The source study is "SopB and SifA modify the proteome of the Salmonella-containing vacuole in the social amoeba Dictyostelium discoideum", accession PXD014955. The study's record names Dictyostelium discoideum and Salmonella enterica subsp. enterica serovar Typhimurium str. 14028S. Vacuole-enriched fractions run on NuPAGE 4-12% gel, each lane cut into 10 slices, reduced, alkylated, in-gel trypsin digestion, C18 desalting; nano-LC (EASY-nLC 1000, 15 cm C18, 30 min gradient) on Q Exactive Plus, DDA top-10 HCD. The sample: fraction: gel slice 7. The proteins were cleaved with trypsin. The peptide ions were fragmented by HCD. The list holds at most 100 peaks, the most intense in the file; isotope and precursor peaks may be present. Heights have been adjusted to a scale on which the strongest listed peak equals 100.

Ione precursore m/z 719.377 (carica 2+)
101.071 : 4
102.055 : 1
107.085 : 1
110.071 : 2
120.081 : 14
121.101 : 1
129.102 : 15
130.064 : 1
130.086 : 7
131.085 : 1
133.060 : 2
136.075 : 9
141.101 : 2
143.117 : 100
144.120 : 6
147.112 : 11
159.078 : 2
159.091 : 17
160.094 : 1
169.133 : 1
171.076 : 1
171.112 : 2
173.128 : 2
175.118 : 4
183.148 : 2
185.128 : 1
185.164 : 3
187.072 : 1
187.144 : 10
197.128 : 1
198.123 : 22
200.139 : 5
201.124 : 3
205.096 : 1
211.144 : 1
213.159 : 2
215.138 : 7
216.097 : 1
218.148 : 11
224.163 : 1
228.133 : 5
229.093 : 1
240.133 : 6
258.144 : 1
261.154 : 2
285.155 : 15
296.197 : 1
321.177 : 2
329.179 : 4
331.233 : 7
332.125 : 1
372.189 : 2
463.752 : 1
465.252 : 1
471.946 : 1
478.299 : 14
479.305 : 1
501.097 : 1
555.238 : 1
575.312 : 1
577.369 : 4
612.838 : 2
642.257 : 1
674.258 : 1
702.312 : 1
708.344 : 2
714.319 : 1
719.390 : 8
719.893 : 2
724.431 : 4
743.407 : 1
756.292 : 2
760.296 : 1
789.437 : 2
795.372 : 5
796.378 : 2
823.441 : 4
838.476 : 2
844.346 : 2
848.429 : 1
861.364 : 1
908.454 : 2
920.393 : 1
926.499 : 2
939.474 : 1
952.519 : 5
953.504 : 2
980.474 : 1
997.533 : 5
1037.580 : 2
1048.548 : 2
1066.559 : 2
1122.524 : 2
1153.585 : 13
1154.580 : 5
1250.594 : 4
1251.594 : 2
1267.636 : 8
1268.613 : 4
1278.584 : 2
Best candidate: [Carbamidomethyl]-INSNNNFVFLAK
Probability correct: 90%
Mods: carbamidomethylation on the N-terminus | Formula: C65H100N18O19 | Calculated mass: 1436.7412 Da | Matched intensity: 57% | Bond coverage: 11 of 11 | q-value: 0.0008
Ion assignments: imm. F 120.081, y_1-H2O 129.102, y_1-NH3 130.086, a_1 143.117, a_1 13C 144.120, y_1 147.112, b_1 171.112, int LA 185.128, y_2-H2O 200.139, y_2-NH3 201.124, y_2 218.148, int NN 229.093, b_2 285.155, y_3 331.233, b_3 372.189, y_4 478.299, y_4 13C 479.305, y_5 577.369, b_6 714.319, y_6 724.431, y_7 838.476, b_7-NH3 844.346, y_8 952.519, y_9 1066.559, y_10 1153.585, y_10 13C 1154.580, y_11-NH3 1250.594, y_11-NH3 13C 1251.594, y_11 1267.636